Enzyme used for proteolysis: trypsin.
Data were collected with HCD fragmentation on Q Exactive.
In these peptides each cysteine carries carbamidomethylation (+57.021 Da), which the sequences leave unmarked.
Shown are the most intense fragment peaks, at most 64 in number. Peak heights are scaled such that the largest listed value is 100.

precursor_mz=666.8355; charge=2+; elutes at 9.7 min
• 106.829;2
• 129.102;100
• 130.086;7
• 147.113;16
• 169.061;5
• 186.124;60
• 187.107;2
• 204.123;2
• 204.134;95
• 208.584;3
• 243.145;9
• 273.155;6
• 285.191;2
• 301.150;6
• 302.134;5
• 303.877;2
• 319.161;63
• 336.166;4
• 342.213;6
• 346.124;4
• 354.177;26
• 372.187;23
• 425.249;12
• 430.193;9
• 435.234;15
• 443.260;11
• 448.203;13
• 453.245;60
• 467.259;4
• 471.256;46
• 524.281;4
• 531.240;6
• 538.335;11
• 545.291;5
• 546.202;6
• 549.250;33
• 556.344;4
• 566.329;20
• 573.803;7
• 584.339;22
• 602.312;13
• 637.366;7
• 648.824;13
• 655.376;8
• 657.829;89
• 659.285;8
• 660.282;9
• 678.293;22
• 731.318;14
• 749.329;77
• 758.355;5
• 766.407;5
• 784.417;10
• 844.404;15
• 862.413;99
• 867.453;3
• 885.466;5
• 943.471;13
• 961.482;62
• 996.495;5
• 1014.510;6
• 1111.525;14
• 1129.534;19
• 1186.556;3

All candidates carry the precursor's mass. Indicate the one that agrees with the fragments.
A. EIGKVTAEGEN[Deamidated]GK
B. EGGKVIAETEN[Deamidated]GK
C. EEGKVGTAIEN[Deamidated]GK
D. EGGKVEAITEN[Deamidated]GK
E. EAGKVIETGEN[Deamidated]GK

B = EGGKVIAETEN[Deamidated]GK.

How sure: 0.99
Interpreted peaks: {"129.102": "y1-H2O", "130.086": "y1-NH3", "147.113": "y1", "169.061": "b2-H2O", "186.124": "y2-H2O", "187.107": "y2-NH3", "204.134": "y2", "243.145": "internal GGK", "285.191": "internal GKV", "301.150": "y3-H2O", "302.134": "y3-NH3", "319.161": "y3", "342.213": "internal GGKV", "346.124": "internal TEN[Deamidated]", "354.177": "b4-H2O", "372.187": "b4", "430.193": "y4-H2O", "443.260": "a5", "448.203": "y4", "453.245": "b5-H2O", "471.256": "b5", "531.240": "y5-H2O", "545.291": "y10^2+", "549.250": "y5", "556.344": "a6", "566.329": "b6-H2O", "573.803": "y11^2+", "584.339": "b6", "602.312": "y12^2+", "637.366": "b7-H2O", "655.376": "b7", "657.829": "prec-H2O^2+", "660.282": "y6-H2O", "678.293": "y6", "731.318": "y7-H2O", "749.329": "y7", "766.407": "b8-H2O", "784.417": "b8", "844.404": "y8-H2O", "862.413": "y8", "867.453": "b9-H2O", "885.466": "b9", "943.471": "y9-H2O", "961.482": "y9", "996.495": "b10-H2O", "1014.510": "b10", "1111.525": "b11-H2O", "1129.534": "b11", "1186.556": "b12"}